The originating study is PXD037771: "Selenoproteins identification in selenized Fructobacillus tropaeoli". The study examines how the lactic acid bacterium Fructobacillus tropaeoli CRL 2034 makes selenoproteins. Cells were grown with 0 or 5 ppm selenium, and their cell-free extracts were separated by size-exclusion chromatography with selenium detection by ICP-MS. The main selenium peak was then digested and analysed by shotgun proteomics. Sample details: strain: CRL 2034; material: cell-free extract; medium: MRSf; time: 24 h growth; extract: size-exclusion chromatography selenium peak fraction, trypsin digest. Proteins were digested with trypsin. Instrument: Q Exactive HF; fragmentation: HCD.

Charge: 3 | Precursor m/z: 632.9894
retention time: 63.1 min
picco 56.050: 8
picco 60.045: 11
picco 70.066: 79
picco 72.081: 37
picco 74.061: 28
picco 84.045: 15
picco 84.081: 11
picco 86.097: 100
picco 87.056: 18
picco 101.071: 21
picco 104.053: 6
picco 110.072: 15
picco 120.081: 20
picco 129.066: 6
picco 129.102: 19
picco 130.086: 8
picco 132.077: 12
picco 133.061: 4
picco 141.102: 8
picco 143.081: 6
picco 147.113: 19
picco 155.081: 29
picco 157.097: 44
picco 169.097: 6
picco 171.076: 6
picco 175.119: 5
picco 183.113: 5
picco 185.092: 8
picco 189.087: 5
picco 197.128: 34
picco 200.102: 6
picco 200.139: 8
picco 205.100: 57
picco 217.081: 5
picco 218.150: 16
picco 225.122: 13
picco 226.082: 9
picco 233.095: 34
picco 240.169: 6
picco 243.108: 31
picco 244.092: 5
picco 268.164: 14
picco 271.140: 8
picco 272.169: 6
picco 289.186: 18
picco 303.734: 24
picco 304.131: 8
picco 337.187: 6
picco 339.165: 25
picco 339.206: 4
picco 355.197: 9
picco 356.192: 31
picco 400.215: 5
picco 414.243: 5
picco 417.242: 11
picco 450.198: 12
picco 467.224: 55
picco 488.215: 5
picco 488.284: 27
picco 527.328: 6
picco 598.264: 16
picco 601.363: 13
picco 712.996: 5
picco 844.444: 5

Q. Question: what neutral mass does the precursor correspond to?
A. 1895.946 Da, i.e. (m/z − 1.00728) × 3.

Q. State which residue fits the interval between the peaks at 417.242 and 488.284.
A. The gap equals 71.042 and corresponds to alanine (A), which has a residue mass of 71.037.

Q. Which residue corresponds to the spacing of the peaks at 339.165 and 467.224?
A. Taking the difference yields 128.059, in agreement with glutamine (Q), residue mass 128.059.

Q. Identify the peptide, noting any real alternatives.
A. (-17.03)-QINQMPGLSTDQLAQAAK (99%)

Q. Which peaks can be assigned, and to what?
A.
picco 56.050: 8 unknown
picco 60.045: 11 imm. S
picco 70.066: 79 imm. P
picco 72.081: 37 unknown
picco 74.061: 28 y1²⁺
picco 84.045: 15 a1
picco 84.081: 11 imm. K-NH3
picco 86.097: 100 imm. L/I
picco 87.056: 18 imm. N
picco 101.071: 21 imm. Q
picco 104.053: 6 imm. M
picco 110.072: 15 unknown
picco 120.081: 20 unknown
picco 129.066: 6 unknown
picco 129.102: 19 y1-H2O
picco 130.086: 8 y1-NH3
picco 132.077: 12 unknown
picco 133.061: 4 unknown
picco 141.102: 8 unknown
picco 143.081: 6 int AA
picco 147.113: 19 y1
picco 155.081: 29 int PG
picco 157.097: 44 unknown
picco 169.097: 6 unknown
picco 171.076: 6 int ST-H2O
picco 175.119: 5 unknown
picco 183.113: 5 unknown
picco 185.092: 8 unknown
picco 189.087: 5 int ST
picco 197.128: 34 a2
picco 200.102: 6 int AQ
picco 200.139: 8 y2-H2O
picco 205.100: 57 unknown
picco 217.081: 5 int TD
picco 218.150: 16 y2
picco 225.122: 13 b2
picco 226.082: 9 unknown
picco 233.095: 34 unknown
picco 240.169: 6 unknown
picco 243.108: 31 int NQ
picco 244.092: 5 int DQ
picco 268.164: 14 int PGL
picco 271.140: 8 int AQA
picco 272.169: 6 unknown
picco 289.186: 18 y3
picco 303.734: 24 unknown
picco 304.131: 8 unknown
picco 337.187: 6 unknown
picco 339.165: 25 b3
picco 339.206: 4 unknown
picco 355.197: 9 int PGLS
picco 356.192: 31 int INQ
picco 400.215: 5 y4-NH3
picco 414.243: 5 unknown
picco 417.242: 11 y4
picco 450.198: 12 b4-NH3
picco 467.224: 55 b4
picco 488.215: 5 unknown
picco 488.284: 27 y5
picco 527.328: 6 unknown
picco 598.264: 16 b5
picco 601.363: 13 y6
picco 712.996: 5 unknown
picco 844.444: 5 y8